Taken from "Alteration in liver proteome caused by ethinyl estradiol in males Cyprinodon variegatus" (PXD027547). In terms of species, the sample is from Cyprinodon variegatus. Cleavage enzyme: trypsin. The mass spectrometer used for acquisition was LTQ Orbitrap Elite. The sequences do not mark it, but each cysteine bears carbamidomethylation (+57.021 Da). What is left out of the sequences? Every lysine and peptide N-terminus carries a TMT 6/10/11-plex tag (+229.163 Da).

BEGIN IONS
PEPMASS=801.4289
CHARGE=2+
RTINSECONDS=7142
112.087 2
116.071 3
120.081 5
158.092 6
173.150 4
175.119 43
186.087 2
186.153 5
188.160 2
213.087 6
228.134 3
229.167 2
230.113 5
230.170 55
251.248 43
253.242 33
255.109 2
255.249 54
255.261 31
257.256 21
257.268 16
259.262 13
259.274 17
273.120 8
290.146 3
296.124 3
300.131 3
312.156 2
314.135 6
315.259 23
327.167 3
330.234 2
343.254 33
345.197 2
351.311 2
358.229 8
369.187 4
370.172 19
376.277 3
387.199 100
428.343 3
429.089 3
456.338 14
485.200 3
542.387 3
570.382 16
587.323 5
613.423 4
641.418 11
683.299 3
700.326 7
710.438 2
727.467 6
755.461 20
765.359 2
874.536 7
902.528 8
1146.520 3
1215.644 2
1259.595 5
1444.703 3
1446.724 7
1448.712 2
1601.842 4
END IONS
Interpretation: LINANFPTDPDR
Assignment confidence: 99%
Mods: only the fixed ones
Monoisotopic mass: 1600.8412 Da
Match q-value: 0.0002
Observed mass: 1600.843 Da
Assignments: 112.087 imm R-NH3 | 120.081 imm F | 158.092 y1-NH3 | 175.119 y1 | 186.087 NA internal | 213.087 DP internal | 228.134 IN internal | 230.170 cleaved tag | 273.120 y2-NH3 | 290.146 y2 | 296.124 PTD-H2O internal | 300.131 NAN internal | 314.135 PTD internal | 315.259 a1 | 343.254 b1 | 369.187 y3-H2O | 370.172 y3-NH3 | 387.199 y3 | 428.343 a2 | 456.338 b2 | 485.200 y4-NH3 | 542.387 a3 | 570.382 b3 | 613.423 a4 | 641.418 b4 | 683.299 y6-NH3 | 700.326 y6 | 727.467 a5 | 755.461 b5 | 874.536 a6 | 902.528 b6 | 1146.520 y10 | 1259.595 y11 | 1601.842 parent